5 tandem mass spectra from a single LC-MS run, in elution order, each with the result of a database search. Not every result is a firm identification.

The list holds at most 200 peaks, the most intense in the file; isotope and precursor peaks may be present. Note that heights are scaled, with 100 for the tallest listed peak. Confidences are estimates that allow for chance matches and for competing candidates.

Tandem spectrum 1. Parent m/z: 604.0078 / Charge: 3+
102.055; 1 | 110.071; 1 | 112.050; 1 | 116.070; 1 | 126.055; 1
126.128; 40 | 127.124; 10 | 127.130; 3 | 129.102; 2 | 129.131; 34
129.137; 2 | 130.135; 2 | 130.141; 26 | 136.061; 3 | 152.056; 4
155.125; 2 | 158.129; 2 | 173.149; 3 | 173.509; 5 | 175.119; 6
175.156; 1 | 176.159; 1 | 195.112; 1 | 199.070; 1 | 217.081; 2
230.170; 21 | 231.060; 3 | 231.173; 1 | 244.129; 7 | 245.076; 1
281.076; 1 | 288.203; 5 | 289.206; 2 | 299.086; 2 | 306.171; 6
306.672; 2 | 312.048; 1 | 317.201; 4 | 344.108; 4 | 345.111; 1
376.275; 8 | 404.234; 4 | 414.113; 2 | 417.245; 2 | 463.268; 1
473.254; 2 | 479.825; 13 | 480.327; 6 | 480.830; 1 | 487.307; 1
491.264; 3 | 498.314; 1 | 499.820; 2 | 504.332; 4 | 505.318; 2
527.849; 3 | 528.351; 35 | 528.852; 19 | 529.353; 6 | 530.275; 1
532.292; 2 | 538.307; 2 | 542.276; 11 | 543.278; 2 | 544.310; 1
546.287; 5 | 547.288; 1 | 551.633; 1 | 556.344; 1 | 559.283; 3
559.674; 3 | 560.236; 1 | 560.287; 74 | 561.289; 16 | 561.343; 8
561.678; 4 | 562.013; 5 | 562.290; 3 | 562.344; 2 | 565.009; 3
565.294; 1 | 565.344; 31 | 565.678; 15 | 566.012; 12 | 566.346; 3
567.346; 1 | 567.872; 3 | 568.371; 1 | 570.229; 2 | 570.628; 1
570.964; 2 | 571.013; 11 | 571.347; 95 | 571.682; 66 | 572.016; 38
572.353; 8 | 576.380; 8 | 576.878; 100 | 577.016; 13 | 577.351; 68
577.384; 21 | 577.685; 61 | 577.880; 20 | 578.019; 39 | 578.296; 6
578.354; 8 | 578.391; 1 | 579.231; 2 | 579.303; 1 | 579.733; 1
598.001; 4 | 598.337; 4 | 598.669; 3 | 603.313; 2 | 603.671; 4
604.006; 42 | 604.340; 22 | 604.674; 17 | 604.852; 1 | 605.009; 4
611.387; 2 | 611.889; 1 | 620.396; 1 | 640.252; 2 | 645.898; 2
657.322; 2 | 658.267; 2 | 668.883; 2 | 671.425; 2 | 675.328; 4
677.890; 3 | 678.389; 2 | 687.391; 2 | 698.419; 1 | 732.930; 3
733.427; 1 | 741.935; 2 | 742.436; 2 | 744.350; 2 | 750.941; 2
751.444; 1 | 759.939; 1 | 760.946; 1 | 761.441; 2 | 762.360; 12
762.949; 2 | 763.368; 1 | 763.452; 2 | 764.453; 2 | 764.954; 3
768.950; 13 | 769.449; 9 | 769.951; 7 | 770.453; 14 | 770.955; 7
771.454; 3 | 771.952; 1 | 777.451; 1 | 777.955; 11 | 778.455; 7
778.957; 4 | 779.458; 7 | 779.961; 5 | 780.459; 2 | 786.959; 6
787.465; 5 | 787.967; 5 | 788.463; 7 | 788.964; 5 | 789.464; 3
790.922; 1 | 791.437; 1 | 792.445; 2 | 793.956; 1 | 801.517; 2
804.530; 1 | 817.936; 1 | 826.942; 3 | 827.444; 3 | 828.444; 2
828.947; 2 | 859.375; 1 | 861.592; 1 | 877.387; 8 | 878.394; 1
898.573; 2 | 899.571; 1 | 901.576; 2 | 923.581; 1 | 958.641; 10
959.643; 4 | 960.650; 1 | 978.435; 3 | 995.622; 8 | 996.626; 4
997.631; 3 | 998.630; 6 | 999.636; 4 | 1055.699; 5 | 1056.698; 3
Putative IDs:
1) (tmt)-SSSS(ph)PPPK(tmt)QK(tmt), 99%
Peak identities: 376.275: y1, 504.332: y2, 861.592: y3, 958.641: y4, 479.825: y4 2+, 1055.699: y5, 528.351: y5 2+, 576.878: y6 2+, 317.201: b1, 404.234: b2, 491.264: b3, 658.267: b4, 487.307: y2-NH3, 611.387: y7-H3PO4 2+, 698.419: y9-H3PO4 2+, 473.254: b3-H2O, 560.287: b4-H3PO4, 640.252: b4-H2O, 668.883: b9-H3PO4 2+, 463.268: a3, 571.347: p-H3PO4 3+, 598.001: p-H2O 3+, 604.006: p 3+, 195.112: int(PP), 230.170: intact tag, 126.128: reporter, 127.124: reporter, 127.130: reporter, 129.131: reporter, 129.137: reporter, 130.135: reporter, 130.141: reporter, 231.173: intact tag isotope, 480.327: y4 2+ isotope, 480.830: y4 2+ 2nd isotope, 528.852: y5 2+ isotope, 529.353: y5 2+ 2nd isotope, 561.289: b4-H3PO4 isotope, 571.682: p-H3PO4 3+ isotope, 572.016: p-H3PO4 3+ 2nd isotope, 572.353: p-H3PO4 3+ 3rd isotope, 577.384: y6 2+ isotope, 598.337: p-H2O 3+ isotope, 598.669: p-H2O 3+ 2nd isotope, 604.340: p 3+ isotope, 604.674: p 3+ 2nd isotope, 605.009: p 3+ 3rd isotope, 611.889: y7-H3PO4 2+ isotope, 959.643: y4 isotope, 960.650: y4 2nd isotope, 1056.698: y5 isotope

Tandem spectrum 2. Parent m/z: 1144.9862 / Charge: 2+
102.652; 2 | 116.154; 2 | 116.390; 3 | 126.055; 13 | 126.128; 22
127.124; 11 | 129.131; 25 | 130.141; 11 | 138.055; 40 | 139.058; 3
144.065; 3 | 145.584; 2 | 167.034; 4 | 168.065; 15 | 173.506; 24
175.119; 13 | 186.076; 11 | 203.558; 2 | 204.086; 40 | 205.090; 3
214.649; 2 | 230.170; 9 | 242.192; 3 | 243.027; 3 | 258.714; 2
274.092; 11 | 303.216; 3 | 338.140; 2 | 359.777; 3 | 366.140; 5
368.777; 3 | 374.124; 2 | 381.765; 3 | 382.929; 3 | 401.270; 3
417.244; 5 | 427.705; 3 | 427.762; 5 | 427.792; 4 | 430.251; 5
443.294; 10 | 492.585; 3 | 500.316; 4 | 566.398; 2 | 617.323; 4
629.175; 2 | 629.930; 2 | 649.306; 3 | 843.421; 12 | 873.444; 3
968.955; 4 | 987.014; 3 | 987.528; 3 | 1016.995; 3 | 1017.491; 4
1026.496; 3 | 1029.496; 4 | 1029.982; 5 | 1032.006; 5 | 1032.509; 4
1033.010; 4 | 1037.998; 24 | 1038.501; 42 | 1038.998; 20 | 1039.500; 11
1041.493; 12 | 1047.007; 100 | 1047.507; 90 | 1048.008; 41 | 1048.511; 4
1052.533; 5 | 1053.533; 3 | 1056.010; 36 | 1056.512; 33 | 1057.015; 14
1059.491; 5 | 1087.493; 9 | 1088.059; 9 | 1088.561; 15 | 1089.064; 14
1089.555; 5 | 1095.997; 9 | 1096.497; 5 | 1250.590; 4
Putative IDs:
1) (tmt)-GRGPPS(ph)SSDS(ph)EPEAELER, 30%
2) (tmt)-GRGPPSS(ph)SDS(ph)EPEAELER, 30%
3) (tmt)-GRGPPSSS(ph)DS(ph)EPEAELER, 20%
4) none of these, 20%
Localization is not certain.
Peak identities under the best match: 175.119: y1, 417.244: y3, 617.323: y5, 843.421: y7, 443.294: b2, 500.316: b3, 1041.493: y9-H3PO4, 1052.533: b9-H3PO4, 1095.997: p-H3PO4 2+, 230.170: intact tag, 126.128: reporter, 127.124: reporter, 129.131: reporter, 130.141: reporter, 1053.533: b9-H3PO4 isotope, 1096.497: p-H3PO4 2+ isotope

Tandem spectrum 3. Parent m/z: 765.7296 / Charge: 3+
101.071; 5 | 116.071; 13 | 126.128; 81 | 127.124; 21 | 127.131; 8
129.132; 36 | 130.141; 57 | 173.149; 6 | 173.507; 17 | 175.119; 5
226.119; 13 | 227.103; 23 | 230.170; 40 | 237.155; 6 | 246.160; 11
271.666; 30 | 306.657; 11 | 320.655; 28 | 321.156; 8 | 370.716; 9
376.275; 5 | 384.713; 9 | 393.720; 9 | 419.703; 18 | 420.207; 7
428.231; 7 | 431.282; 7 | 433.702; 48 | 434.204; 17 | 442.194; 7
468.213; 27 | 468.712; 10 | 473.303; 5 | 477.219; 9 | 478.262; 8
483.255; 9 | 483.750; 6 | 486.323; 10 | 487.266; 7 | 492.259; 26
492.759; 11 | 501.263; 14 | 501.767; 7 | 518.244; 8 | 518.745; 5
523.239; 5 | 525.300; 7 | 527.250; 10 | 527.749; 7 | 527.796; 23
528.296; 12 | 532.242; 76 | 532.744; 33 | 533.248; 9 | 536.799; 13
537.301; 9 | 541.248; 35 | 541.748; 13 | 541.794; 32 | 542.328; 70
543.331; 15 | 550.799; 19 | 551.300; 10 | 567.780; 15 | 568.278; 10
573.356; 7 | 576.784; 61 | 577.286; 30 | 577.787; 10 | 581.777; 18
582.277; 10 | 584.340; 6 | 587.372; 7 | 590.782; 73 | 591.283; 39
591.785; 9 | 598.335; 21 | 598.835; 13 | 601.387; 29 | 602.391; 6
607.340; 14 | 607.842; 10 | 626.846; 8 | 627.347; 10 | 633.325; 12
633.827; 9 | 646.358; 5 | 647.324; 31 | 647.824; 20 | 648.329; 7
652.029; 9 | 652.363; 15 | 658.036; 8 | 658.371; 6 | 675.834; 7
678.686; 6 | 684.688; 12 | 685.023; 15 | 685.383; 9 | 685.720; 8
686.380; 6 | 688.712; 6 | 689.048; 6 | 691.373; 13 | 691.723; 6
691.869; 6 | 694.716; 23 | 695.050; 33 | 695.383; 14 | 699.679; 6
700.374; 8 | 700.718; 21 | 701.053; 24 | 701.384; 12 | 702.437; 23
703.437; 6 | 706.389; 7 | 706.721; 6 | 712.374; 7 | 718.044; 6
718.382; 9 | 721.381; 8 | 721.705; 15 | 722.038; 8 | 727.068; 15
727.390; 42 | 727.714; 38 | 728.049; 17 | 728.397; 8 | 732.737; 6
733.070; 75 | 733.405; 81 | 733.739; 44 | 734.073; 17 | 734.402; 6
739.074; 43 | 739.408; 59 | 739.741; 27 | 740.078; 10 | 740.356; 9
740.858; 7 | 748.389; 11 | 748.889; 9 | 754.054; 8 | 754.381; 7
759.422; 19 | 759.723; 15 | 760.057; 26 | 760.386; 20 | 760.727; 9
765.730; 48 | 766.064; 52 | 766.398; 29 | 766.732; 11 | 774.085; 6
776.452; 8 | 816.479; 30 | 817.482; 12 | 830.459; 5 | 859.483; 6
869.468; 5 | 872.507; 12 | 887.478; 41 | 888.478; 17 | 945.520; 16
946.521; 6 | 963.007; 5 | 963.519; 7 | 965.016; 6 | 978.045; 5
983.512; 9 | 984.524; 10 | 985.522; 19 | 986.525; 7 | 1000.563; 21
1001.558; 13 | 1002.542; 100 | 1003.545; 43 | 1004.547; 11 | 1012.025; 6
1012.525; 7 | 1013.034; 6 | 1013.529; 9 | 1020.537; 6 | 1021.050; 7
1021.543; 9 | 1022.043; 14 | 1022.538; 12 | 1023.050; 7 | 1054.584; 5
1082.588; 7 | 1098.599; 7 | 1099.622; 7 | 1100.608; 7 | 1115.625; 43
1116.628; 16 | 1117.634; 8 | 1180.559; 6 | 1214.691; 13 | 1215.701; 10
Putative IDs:
1) (tmt)-SRS(ph)PESQVIGENTK(tmt)QP, 75%
2) (tmt)-S(ph)RSPESQVIGENTK(tmt)QP, 25%
Localization is not certain.
Peak identities under the best match: 116.071: y1, 601.387: y3, 702.437: y4, 816.479: y5, 945.520: y6, 1002.542: y7, 1115.625: y8, 1214.691: y9, 473.303: b2, 237.155: b2 2+, 320.655: b3 2+, 433.702: b5 2+, 477.219: b6 2+, 541.248: b7 2+, 1180.559: b8, 590.782: b8 2+, 647.324: b9 2+, 675.834: b10 2+, 740.356: b11 2+, 226.119: y2-H2O, 227.103: y2-NH3, 984.524: y7-H2O, 985.522: y7-NH3, 1098.599: y8-NH3, 706.389: y11-H2O 2+, 542.328: b3-H3PO4, 271.666: b3-H3PO4 2+, 384.713: b5-H3PO4 2+, 428.231: b6-H3PO4 2+, 468.213: b6-H2O 2+, 983.512: b7-H3PO4, 492.259: b7-H3PO4 2+, 532.242: b7-H2O 2+, 1082.588: b8-H3PO4, 541.794: b8-H3PO4 2+, 581.777: b8-H2O 2+, 598.335: b9-H3PO4 2+, 626.846: b10-H3PO4 2+, 691.373: b11-H3PO4 2+, 748.389: b12-H3PO4 2+, 733.070: p-H3PO4 3+, 759.723: p-H2O 3+, 760.057: p-NH3 3+, 765.730: p 3+, 442.194: int(PESQ), 486.323: int(K(tmt)Q), 573.356: int(NTK(tmt)), 587.372: int(TK(tmt)Q), 101.071: Q immonium, 230.170: intact tag, 126.128: reporter, 127.124: reporter, 127.131: reporter, 129.132: reporter, 130.141: reporter, 321.156: b3 2+ isotope, 434.204: b5 2+ isotope, 468.712: b6-H2O 2+ isotope, 492.759: b7-H3PO4 2+ isotope, 532.744: b7-H2O 2+ isotope, 533.248: b7-H2O 2+ 2nd isotope, 541.748: b7 2+ isotope, 543.331: b3-H3PO4 isotope, 582.277: b8-H2O 2+ isotope, 591.283: b8 2+ isotope, 591.785: b8 2+ 2nd isotope, 598.835: b9-H3PO4 2+ isotope, 602.391: y3 isotope, 627.347: b10-H3PO4 2+ isotope, 647.824: b9 2+ isotope, 648.329: b9 2+ 2nd isotope, 691.869: b11-H3PO4 2+ isotope, 703.437: y4 isotope, 733.405: p-H3PO4 3+ isotope, 733.739: p-H3PO4 3+ 2nd isotope, 734.073: p-H3PO4 3+ 3rd isotope, 740.858: b11 2+ isotope, 748.889: b12-H3PO4 2+ isotope, 760.386: p-NH3 3+ isotope, 760.727: p-NH3 3+ 2nd isotope, 766.064: p 3+ isotope, 766.398: p 3+ 2nd isotope, 766.732: p 3+ 3rd isotope, 817.482: y5 isotope, 946.521: y6 isotope, 986.525: y7-NH3 isotope, 1003.545: y7 isotope, 1004.547: y7 2nd isotope, 1116.628: y8 isotope, 1117.634: y8 2nd isotope, 1215.701: y9 isotope

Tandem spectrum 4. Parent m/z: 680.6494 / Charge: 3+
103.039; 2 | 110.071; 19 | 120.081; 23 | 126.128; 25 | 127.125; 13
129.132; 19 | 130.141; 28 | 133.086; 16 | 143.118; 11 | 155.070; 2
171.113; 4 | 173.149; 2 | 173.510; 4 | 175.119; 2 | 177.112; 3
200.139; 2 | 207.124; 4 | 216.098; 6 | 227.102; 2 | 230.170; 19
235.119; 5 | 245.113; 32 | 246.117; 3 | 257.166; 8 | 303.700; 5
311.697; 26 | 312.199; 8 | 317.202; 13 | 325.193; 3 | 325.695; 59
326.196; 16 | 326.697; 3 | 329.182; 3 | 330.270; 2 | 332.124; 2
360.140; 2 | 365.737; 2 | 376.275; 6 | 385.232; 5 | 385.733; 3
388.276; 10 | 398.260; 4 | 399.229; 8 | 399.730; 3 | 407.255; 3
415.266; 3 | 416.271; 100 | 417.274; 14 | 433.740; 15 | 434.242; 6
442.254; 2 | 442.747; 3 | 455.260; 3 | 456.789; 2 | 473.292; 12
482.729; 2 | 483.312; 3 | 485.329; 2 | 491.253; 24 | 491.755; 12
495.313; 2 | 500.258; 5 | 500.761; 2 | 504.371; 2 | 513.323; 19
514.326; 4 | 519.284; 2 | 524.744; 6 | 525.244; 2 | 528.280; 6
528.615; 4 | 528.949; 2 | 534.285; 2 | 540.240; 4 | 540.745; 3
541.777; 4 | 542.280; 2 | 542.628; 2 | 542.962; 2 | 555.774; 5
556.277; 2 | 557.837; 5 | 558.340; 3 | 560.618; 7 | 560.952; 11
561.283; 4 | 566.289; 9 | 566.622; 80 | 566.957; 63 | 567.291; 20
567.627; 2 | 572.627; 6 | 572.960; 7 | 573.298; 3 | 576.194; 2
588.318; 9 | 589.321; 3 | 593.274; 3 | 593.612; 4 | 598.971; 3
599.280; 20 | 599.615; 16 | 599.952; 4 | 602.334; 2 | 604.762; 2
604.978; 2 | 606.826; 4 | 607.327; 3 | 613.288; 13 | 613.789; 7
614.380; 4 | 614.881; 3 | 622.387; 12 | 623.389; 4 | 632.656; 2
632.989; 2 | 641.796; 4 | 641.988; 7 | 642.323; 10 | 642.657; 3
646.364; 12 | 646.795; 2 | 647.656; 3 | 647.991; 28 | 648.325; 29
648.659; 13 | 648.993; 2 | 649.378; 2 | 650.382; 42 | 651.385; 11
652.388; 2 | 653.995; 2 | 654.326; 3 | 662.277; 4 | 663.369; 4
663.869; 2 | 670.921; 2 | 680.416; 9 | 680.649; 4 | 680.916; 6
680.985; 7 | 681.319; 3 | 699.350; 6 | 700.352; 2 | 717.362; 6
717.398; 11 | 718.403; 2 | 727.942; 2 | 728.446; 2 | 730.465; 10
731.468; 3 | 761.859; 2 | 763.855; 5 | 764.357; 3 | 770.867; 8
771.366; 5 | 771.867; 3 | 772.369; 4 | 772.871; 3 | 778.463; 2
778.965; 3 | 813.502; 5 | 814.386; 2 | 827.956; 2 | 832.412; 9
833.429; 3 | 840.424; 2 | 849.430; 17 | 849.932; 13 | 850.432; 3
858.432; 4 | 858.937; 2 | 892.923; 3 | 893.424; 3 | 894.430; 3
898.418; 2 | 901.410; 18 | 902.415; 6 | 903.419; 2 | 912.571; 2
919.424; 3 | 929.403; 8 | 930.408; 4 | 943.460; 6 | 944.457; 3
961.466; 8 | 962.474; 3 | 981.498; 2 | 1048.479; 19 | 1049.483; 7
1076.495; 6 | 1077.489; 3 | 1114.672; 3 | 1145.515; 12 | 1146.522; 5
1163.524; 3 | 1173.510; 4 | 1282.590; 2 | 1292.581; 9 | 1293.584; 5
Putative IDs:
1) (tmt)-SVPHFS(ph)DEDK(tmt)DPE, 99%
Peak identities: 245.113: y2, 360.140: y3, 717.398: y4, 961.466: y6, 1076.495: y7, 317.202: b1, 416.271: b2, 513.323: b3, 650.382: b4, 325.695: b4 2+, 399.229: b5 2+, 482.729: b6 2+, 540.240: b7 2+, 604.762: b8 2+, 662.277: b9 2+, 898.418: b11 2+, 227.102: y2-H2O, 943.460: y6-H2O, 1145.515: y8-H3PO4, 1292.581: y9-H3PO4, 646.795: y9-H3PO4 2+, 763.855: y11-H3PO4 2+, 398.260: b2-H2O, 495.313: b3-H2O, 433.740: b6-H3PO4 2+, 981.498: b7-H3PO4, 491.253: b7-H3PO4 2+, 555.774: b8-H3PO4 2+, 613.288: b9-H3PO4 2+, 849.430: b11-H3PO4 2+, 388.276: a2, 485.329: a3, 622.387: a4, 647.991: p-H3PO4 3+, 680.649: p 3+, 207.124: int(PH-CO), 235.119: int(PH), 473.292: int(DK(tmt)), 588.318: int(DK(tmt)D), 602.334: int(EDK(tmt)), 717.362: int(DEDK(tmt)), 110.071: H immonium, 120.081: F immonium, 230.170: intact tag, 126.128: reporter, 127.125: reporter, 129.132: reporter, 130.141: reporter, 246.117: y2 isotope, 326.196: b4 2+ isotope, 326.697: b4 2+ 2nd isotope, 399.730: b5 2+ isotope, 417.274: b2 isotope, 434.242: b6-H3PO4 2+ isotope, 491.755: b7-H3PO4 2+ isotope, 514.326: b3 isotope, 540.745: b7 2+ isotope, 556.277: b8-H3PO4 2+ isotope, 589.321: int(DK(tmt)D) isotope, 613.789: b9-H3PO4 2+ isotope, 623.389: a4 isotope, 648.325: p-H3PO4 3+ isotope, 648.659: p-H3PO4 3+ 2nd isotope, 648.993: p-H3PO4 3+ 3rd isotope, 651.385: b4 isotope, 652.388: b4 2nd isotope, 680.985: p 3+ isotope, 681.319: p 3+ 2nd isotope, 718.403: y4 isotope, 764.357: y11-H3PO4 2+ isotope, 849.932: b11-H3PO4 2+ isotope, 850.432: b11-H3PO4 2+ 2nd isotope, 944.457: y6-H2O isotope, 962.474: y6 isotope, 1077.489: y7 isotope, 1146.522: y8-H3PO4 isotope, 1293.584: y9-H3PO4 isotope

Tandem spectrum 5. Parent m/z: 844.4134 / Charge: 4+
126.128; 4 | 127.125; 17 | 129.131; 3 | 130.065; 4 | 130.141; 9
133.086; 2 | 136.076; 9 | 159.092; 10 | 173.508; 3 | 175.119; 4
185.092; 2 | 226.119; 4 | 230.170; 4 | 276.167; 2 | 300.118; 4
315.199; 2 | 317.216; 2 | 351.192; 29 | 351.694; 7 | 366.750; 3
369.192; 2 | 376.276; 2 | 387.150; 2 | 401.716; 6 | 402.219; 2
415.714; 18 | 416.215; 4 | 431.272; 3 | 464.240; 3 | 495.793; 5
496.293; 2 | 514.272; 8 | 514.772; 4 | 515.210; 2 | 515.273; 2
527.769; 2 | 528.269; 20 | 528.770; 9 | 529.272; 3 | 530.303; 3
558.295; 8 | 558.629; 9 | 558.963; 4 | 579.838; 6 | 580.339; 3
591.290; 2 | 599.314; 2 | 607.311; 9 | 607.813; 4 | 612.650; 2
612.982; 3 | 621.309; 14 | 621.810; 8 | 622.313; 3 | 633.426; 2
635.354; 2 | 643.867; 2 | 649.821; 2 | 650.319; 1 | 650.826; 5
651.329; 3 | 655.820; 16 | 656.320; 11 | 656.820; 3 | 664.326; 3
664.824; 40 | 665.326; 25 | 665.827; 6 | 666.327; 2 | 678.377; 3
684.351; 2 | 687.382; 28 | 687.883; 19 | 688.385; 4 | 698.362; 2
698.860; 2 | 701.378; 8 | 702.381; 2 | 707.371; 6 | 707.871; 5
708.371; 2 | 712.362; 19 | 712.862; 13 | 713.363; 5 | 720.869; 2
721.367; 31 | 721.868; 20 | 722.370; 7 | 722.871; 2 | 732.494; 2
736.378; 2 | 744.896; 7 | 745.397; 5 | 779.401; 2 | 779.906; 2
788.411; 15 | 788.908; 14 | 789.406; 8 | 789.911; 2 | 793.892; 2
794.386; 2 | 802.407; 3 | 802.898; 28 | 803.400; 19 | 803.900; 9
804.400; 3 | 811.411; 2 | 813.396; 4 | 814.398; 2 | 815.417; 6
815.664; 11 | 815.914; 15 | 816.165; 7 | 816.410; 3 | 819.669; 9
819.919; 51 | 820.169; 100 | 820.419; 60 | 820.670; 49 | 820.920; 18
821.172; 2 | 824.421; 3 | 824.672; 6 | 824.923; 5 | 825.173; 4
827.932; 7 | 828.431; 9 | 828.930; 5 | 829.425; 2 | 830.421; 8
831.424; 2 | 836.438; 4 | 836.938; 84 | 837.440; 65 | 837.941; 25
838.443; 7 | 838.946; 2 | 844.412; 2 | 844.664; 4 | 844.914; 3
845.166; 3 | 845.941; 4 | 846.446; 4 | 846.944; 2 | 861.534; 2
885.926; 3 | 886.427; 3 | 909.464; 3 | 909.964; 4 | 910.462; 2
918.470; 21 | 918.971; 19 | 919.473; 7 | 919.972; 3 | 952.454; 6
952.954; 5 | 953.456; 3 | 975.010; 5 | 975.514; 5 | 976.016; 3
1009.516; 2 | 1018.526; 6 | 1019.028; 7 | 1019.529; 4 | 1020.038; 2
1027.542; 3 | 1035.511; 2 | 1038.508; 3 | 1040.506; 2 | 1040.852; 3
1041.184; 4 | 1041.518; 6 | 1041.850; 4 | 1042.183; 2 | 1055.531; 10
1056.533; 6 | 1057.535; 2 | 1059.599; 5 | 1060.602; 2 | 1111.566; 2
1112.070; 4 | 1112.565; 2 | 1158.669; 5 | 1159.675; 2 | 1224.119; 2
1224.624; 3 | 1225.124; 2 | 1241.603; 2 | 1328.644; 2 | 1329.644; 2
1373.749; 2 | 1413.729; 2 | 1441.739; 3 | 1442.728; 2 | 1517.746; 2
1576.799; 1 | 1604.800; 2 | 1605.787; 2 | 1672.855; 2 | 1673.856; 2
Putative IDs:
1) (tmt)-ERADEPQWSLYPSDSQVS(ph)EEVK(tmt)TR, 99%
Peak identities: 175.119: y1, 276.167: y2, 633.426: y3, 317.216: y3 2+, 732.494: y4, 366.750: y4 2+, 861.534: y5, 431.272: y5 2+, 495.793: y6 2+, 736.378: y10 2+, 793.892: y11 2+, 885.926: y13 2+, 701.378: b4, 351.192: b4 2+, 830.421: b5, 415.714: b5 2+, 464.240: b6 2+, 1055.531: b7, 528.269: b7 2+, 1241.603: b8, 621.309: b8 2+, 1328.644: b9, 664.824: b9 2+, 1441.739: b10, 721.367: b10 2+, 1604.800: b11, 802.898: b11 2+, 952.454: b14 2+, 1059.599: y7-H3PO4, 530.303: y7-H3PO4 2+, 1158.669: y8-H3PO4, 579.838: y8-H3PO4 2+, 643.867: y9-H3PO4 2+, 1373.749: y10-H3PO4, 687.382: y10-H3PO4 2+, 744.896: y11-H3PO4 2+, 788.411: y12-H3PO4 2+, 1672.855: y13-H3PO4, 836.938: y13-H3PO4 2+, 918.470: y14-H3PO4 2+, 975.010: y15-H3PO4 2+, 1018.526: y16-H3PO4 2+, 1111.566: y17-H3PO4 2+, 1224.119: y19-H3PO4 2+, 684.351: b4-NH3, 813.396: b5-NH3, 909.464: b6-H2O, 1038.508: b7-NH3, 655.820: b9-H2O 2+, 712.362: b10-H2O 2+, 794.386: b11-NH3 2+, 1027.542: a7, 1413.729: a10, 1576.799: a11, 819.919: p-H3PO4 4+, 844.412: p 4+, 185.092: int(PS), 226.119: int(PQ), 300.118: int(PSD), 387.150: int(PSDS), 515.210: int(PSDSQ), 136.076: Y immonium, 159.092: W immonium, 230.170: intact tag, 126.128: reporter, 127.125: reporter, 129.131: reporter, 130.141: reporter, 351.694: b4 2+ isotope, 416.215: b5 2+ isotope, 496.293: y6 2+ isotope, 528.770: b7 2+ isotope, 529.272: b7 2+ 2nd isotope, 580.339: y8-H3PO4 2+ isotope, 621.810: b8 2+ isotope, 622.313: b8 2+ 2nd isotope, 656.320: b9-H2O 2+ isotope, 656.820: b9-H2O 2+ 2nd isotope, 665.326: b9 2+ isotope, 665.827: b9 2+ 2nd isotope, 666.327: b9 2+ 3rd isotope, 687.883: y10-H3PO4 2+ isotope, 688.385: y10-H3PO4 2+ 2nd isotope, 702.381: b4 isotope, 712.862: b10-H2O 2+ isotope, 713.363: b10-H2O 2+ 2nd isotope, 721.868: b10 2+ isotope, 722.370: b10 2+ 2nd isotope, 722.871: b10 2+ 3rd isotope, 745.397: y11-H3PO4 2+ isotope, 788.908: y12-H3PO4 2+ isotope, 789.406: y12-H3PO4 2+ 2nd isotope, 789.911: y12-H3PO4 2+ 3rd isotope, 803.400: b11 2+ isotope, 803.900: b11 2+ 2nd isotope, 804.400: b11 2+ 3rd isotope, 814.398: b5-NH3 isotope, 820.169: p-H3PO4 4+ isotope, 820.419: p-H3PO4 4+ 2nd isotope, 820.670: p-H3PO4 4+ 3rd isotope, 831.424: b5 isotope, 837.440: y13-H3PO4 2+ isotope, 837.941: y13-H3PO4 2+ 2nd isotope, 838.443: y13-H3PO4 2+ 3rd isotope, 844.664: p 4+ isotope, 844.914: p 4+ 2nd isotope, 845.166: p 4+ 3rd isotope, 886.427: y13 2+ isotope, 910.462: b6-H2O isotope, 918.971: y14-H3PO4 2+ isotope, 919.473: y14-H3PO4 2+ 2nd isotope, 919.972: y14-H3PO4 2+ 3rd isotope, 952.954: b14 2+ isotope, 953.456: b14 2+ 2nd isotope, 975.514: y15-H3PO4 2+ isotope, 976.016: y15-H3PO4 2+ 2nd isotope, 1019.028: y16-H3PO4 2+ isotope, 1019.529: y16-H3PO4 2+ 2nd isotope, 1020.038: y16-H3PO4 2+ 3rd isotope, 1056.533: b7 isotope, 1057.535: b7 2nd isotope, 1060.602: y7-H3PO4 isotope, 1112.070: y17-H3PO4 2+ isotope, 1112.565: y17-H3PO4 2+ 2nd isotope, 1159.675: y8-H3PO4 isotope, 1224.624: y19-H3PO4 2+ isotope, 1225.124: y19-H3PO4 2+ 2nd isotope, 1329.644: b9 isotope, 1673.856: y13-H3PO4 isotope

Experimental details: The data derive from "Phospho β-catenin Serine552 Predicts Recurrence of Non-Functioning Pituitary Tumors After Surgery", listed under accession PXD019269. Taxonomy: Homo sapiens. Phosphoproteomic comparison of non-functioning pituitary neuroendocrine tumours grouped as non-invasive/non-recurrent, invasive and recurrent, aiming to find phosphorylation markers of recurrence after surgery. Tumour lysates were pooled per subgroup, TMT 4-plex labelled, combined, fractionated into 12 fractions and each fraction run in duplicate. Recorded for this sample: material: pituitary tumour tissue; clinical group: non-functioning pituitary tumour; extract: TiO2 phosphopeptide enrichment; tmt channels: non-invasive/non-recurrent (126), invasive (127, 129), recurrent (130); fraction: bRPLC fraction 8. Proteins were digested with trypsin. The measurements used LTQ Orbitrap as the mass spectrometer and HCD for fragmentation.